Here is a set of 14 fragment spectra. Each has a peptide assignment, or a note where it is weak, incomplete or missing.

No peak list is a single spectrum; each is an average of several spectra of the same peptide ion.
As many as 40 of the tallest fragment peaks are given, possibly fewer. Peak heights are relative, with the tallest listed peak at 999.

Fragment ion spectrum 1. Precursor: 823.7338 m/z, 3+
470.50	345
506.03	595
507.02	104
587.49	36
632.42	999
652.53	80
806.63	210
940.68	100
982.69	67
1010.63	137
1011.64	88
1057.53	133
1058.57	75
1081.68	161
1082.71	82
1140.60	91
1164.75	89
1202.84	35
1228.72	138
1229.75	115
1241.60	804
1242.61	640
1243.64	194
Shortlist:
* SPRPPPPPLAAM[Oxidation]PSYFDPESSGR (fairly confident, 90%)
Annotated peaks:
1057.53: y9
1241.60: y11
470.50: b9²⁺
1010.63: b10
506.03: b10²⁺
1081.68: b11
1228.72: b12
982.69: a10
632.42: b6 or y6
1011.64: b10+i
1058.57: y9+i
1082.71: b11+i
1229.75: b12+i
1242.61: y11+i

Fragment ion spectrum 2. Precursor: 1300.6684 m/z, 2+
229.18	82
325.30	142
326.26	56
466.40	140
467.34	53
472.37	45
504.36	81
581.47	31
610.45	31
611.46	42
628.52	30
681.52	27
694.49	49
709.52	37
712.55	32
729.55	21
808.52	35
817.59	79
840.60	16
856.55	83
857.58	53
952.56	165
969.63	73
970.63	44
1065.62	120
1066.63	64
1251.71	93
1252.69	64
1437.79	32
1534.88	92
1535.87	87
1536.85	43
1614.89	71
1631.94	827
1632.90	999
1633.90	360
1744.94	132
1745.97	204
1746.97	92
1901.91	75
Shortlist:
* VEQFPVGVLPPWWLSGGGAEYVGR (fairly confident, 90%)
Annotated peaks:
694.49: y6
808.52: y8
1065.62: y11
1251.71: y12
1437.79: y13
1534.88: y14
1631.94: y15
1744.94: y16
229.18: b2
504.36: b4
856.55: b8
969.63: b9
1066.63: b10
1614.89: y15-NH3
729.55: a7
952.56: y10 or b9-NH3
857.58: b8+i
970.63: b9+i
1252.69: y12+i
1632.90: y15+i

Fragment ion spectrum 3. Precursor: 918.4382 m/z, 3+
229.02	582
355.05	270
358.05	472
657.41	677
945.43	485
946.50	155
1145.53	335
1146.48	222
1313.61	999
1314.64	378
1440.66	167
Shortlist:
* VEEAKAEEPAKEEPAAEAEATAEEPK (tentative, 60%)
Annotated peaks:
945.43: y9
1145.53: y11
1313.61: y13
657.41: y13²⁺
229.02: b2
358.05: b3
1440.66: b13
355.05: y3-H2O
946.50: y9+i
1146.48: y11+i
1314.64: y13+i

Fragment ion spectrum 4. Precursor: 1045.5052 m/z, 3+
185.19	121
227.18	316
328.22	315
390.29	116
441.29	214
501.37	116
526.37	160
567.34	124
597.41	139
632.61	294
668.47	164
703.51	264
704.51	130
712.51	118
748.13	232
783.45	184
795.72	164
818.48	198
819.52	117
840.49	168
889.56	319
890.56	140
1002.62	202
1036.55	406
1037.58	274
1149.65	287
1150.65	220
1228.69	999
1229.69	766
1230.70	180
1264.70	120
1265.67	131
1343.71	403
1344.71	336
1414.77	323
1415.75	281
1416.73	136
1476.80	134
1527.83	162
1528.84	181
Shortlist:
* SQDVHTN[Deamidated]GPVLDETILADPEIADAIENEK (confident, 98%)
Annotated peaks:
390.29: y3
703.51: y6
818.48: y7
889.56: y8
1002.62: y9
1228.69: y11
1343.71: y12
1414.77: y13
1527.83: y14
567.34: b5
668.47: b6
783.45: b7
840.49: b8
1036.55: b10
1149.65: b11
1264.70: b12
748.13: b14²⁺
501.37: y4-H2O
1476.80: b14-H2O
795.72: b15-H2O²⁺
632.61: y5 or b12²⁺
704.51: y6+i
819.52: y7+i
890.56: y8+i
1037.58: b10+i
1150.65: b11+i
1229.69: y11+i
1344.71: y12+i
1415.75: y13+i
1528.84: y14+i

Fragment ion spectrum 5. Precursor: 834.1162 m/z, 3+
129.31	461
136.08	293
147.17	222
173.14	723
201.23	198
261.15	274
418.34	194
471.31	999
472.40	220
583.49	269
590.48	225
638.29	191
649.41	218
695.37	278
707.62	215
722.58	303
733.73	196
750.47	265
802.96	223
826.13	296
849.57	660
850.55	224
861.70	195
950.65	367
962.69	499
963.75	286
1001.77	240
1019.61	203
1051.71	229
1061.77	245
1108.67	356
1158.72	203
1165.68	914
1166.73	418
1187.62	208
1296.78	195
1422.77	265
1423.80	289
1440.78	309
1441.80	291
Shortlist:
* SIGAK[Acetyl]HIVLVGSMGGTDINHPLNK (confident, 98%)
Annotated peaks:
147.17: y1
261.15: y2
471.31: y4
722.58: y6
418.34: y7²⁺
950.65: y8
1051.71: y9
1108.67: y10
1165.68: y11
583.49: y11²⁺
1296.78: y12
1440.78: y14
1001.77: y19²⁺
201.23: b2
129.31: y1-H2O
590.48: y5-H2O
1422.77: y14-H2O
1423.80: y14-NH3
173.14: a2
472.40: y4+i
1166.73: y11+i
1441.80: y14+i

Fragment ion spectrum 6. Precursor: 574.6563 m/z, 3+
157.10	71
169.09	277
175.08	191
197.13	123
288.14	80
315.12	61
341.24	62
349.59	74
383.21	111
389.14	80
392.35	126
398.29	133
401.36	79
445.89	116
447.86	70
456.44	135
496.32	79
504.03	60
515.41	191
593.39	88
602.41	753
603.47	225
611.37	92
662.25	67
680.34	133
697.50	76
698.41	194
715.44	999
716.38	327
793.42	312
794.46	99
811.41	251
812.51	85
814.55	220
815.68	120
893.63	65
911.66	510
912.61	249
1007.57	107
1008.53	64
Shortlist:
* SN[Deamidated]SALHSIPVLSNLLR (confident, 99%)
Annotated peaks:
288.14: y2
401.36: y3
515.41: y4
602.41: y5
715.44: y6
814.55: y7
911.66: y8
456.44: y8²⁺
611.37: b6
698.41: b7
811.41: b8
1007.57: b10
157.10: y1-H2O
697.50: y6-H2O
893.63: y8-H2O
504.03: y9-H2O²⁺
593.39: b6-H2O
680.34: b7-H2O
793.42: b8-H2O
445.89: b9-H2O²⁺
175.08: y1 or a2
603.47: y5+i
716.38: y6+i
794.46: b8-H2O+i
812.51: b8+i
815.68: y7+i
912.61: y8+i
1008.53: b10+i

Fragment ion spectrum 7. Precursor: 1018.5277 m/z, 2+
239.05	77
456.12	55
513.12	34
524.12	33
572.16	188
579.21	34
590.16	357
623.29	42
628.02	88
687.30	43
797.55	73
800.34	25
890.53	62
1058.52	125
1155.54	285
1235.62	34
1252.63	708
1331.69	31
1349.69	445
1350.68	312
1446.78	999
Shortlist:
* SVQQM[Oxidation]PPPPPAATAAQSTIK (fairly confident, 90%)
Annotated peaks:
890.53: y9
1058.52: y11
1155.54: y12
1252.63: y13
1349.69: y14
1446.78: y15
797.55: y16²⁺
590.16: b5
687.30: b6
1235.62: y13-NH3
1331.69: y14-H2O
572.16: b5-H2O
1350.68: y14+i

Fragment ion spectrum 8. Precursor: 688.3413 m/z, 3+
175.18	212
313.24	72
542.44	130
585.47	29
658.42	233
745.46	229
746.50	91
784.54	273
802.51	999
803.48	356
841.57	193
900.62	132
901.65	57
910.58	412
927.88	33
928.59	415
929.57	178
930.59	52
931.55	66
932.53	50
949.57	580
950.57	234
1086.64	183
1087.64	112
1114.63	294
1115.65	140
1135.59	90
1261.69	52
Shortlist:
* RNLASIEGSWFGSWAPER (confident, 99%)
Annotated peaks:
175.18: y1
658.42: y5
745.46: y6
802.51: y7
949.57: y8
1135.59: y9
542.44: b5
784.54: b7
841.57: b8
928.59: b9
1114.63: b10
1261.69: b11
931.55: y8-H2O
910.58: b9-H2O
900.62: a9
1086.64: a10
746.50: y6+i
803.48: y7+i
929.57: b9+i
950.57: y8+i
1115.65: b10+i

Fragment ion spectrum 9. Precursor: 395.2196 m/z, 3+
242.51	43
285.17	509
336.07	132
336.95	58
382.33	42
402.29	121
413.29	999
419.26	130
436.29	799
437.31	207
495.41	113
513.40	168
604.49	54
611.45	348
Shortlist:
* RQQVVHFNR (confident, 99%)
Annotated peaks:
436.29: y3
285.17: b2
413.29: b3
611.45: b5
419.26: y3-NH3
495.41: b4-NH3
437.31: y3+i

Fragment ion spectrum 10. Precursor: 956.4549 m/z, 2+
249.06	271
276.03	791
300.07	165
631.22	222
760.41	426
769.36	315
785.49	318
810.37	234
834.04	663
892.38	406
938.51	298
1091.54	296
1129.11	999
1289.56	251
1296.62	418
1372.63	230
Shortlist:
* SASPHHGFAAYYTFVEK (fairly confident, 90%)
Annotated peaks:
276.03: y2
1091.54: y9
785.49: y13²⁺
834.04: y14²⁺
892.38: b9
1289.56: b12
1372.63: b13-H2O
769.36: b14²⁺ or y6-NH3

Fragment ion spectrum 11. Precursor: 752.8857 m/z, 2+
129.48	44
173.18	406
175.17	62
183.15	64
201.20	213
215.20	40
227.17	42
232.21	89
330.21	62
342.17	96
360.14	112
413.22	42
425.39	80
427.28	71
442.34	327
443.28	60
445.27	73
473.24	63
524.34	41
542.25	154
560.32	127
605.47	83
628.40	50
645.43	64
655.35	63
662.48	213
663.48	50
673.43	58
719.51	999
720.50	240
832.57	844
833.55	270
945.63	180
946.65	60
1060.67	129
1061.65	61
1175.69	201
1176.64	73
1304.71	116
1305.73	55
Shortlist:
* SLEDDILGGYPIGR (confident, 99%)
Annotated peaks:
175.17: y1
232.21: y2
442.34: y4
605.47: y5
662.48: y6
719.51: y7
360.14: y7²⁺
832.57: y8
945.63: y9
473.24: y9²⁺
1060.67: y10
1175.69: y11
1304.71: y12
201.20: b2
330.21: b3
445.27: b4
560.32: b5
673.43: b6
215.20: y2-NH3
425.39: y4-NH3
183.15: b2-H2O
427.28: b4-H2O
542.25: b5-H2O
655.35: b6-H2O
173.18: a2
443.28: y4+i
663.48: y6+i
720.50: y7+i
833.55: y8+i
946.65: y9+i
1061.65: y10+i
1176.64: y11+i
1305.73: y12+i

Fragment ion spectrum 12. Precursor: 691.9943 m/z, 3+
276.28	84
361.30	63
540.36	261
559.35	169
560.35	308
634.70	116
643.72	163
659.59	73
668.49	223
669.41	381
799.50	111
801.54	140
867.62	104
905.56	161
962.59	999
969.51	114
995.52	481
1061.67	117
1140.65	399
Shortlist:
* STDHVEENTVGSQIQGGTSK (fairly confident, 90%)
Annotated peaks:
905.56: y9
962.59: y10
1061.67: y11
540.36: b5
669.41: b6
559.35: y6-H2O
560.35: y6-NH3
801.54: y8-NH3
995.52: b9-H2O
276.28: a3

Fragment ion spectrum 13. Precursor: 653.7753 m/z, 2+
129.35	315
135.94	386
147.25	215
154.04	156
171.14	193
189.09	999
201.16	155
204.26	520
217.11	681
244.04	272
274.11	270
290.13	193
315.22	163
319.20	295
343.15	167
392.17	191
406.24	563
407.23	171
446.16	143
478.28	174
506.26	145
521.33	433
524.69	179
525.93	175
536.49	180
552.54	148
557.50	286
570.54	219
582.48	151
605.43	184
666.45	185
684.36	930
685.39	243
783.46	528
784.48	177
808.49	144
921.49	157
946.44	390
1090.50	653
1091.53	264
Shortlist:
* SEGSYVYDSN[Deamidated]GK (confident, 99%)
Annotated peaks:
147.25: y1
204.26: y2
319.20: y3
406.24: y4
521.33: y5
684.36: y6
783.46: y7
392.17: y7²⁺
946.44: y8
1090.50: y10
217.11: b2
274.11: b3
343.15: b4-H2O
506.26: b5-H2O
189.09: a2
135.94: Y immonium
407.23: y4+i
685.39: y6+i
784.48: y7+i
1091.53: y10+i

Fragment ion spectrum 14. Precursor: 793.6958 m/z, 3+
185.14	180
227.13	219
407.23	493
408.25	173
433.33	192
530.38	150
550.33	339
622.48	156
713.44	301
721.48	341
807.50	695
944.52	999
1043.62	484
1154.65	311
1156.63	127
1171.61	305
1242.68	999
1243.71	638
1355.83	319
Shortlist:
* STM[Oxidation]AAGGDDTTIAQVHSGIDSSNK (fairly confident, 90%)
Annotated peaks:
550.33: y5
807.50: y8
944.52: y9
1043.62: y10
1171.61: y11
1242.68: y12
1355.83: y13
407.23: b4
1154.65: y11-NH3
408.25: b4+i
1243.71: y12+i

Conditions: The sample was obtained from Zea mays. Fragmentation: HCD. Low-resolution MS/MS; allow 0.5 m/z on fragment masses.